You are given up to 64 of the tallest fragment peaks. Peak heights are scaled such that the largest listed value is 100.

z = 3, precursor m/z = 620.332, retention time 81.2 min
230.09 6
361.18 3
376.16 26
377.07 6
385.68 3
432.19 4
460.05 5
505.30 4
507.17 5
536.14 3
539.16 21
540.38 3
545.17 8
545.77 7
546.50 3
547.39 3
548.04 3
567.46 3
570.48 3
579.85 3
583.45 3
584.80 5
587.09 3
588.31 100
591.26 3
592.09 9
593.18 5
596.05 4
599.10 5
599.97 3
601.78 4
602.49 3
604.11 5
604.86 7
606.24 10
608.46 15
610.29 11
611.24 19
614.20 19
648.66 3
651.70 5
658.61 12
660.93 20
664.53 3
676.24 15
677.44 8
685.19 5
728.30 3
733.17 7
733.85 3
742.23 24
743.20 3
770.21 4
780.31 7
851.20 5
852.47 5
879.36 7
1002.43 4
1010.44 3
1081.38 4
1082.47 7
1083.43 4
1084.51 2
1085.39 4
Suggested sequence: (tmt)-VM(ox)SLPTQSC(cam)AYK(tmt) (confidence 99%)
PTMs: a TMT 6/10/11-plex tag on the N-terminus, oxidation on M2, carbamidomethylation on C9 and a TMT 6/10/11-plex tag on K12 | Chemical formula: C75[13C]8H137N17[15N]2O24S2 | Matched intensity: 33% | Backbone bonds with an ion: 6 of 11 | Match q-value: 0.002 | Species: Mus musculus | Neutral mass: 1857.974 Da
Explained peaks: 376.16 y(1); 539.16 y(2); 610.29 y(3); 770.21 y(4); 676.24 b(4); 1002.43 b(7); 660.93 b(10)(2+); 742.23 b(11)(2+); 545.17 b(8)(2+) or b(3)-18; 592.09 y(8)(2+) or y(3)-18; 614.20 prec-18(3+); 377.07 y(1) iso1; 677.44 b(4) iso1

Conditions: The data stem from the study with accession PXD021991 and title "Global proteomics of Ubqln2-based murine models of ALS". Organisms in this study: Homo sapiens and Mus musculus. Experimental condition: material: hippocampus; tmt channels: Ubqln2 knockout and wild type littermates mixed; method: TMT10-plex SPS-MS3, Orbitrap Fusion; fraction: 5. Proteins were cut into peptides with trypsin. Fragmentation mode: CID. MS2 resolution: low (0.5 m/z tolerance).